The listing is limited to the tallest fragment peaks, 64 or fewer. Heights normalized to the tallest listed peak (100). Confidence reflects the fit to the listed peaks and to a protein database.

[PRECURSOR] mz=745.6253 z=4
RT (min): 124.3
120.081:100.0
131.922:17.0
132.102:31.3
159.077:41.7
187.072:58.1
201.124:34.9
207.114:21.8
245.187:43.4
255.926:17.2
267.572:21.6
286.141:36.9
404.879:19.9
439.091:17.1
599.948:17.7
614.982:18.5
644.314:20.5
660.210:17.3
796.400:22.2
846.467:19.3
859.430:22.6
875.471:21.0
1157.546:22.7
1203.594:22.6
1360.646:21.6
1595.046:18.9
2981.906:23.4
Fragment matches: 132.102: y1, 245.187: y2, 187.072: b2, 286.141: b3, 1157.546: b11-NH3, 159.077: a2, 201.124: int. VT, 120.081: F immonium
Best candidate: DAVTETNTKVDSVQTQLNGLEESFQLL, low

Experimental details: Protease for the digest: Asp-N. The instrument in this experiment was Orbitrap Exploris 480; ions were fragmented by HCD.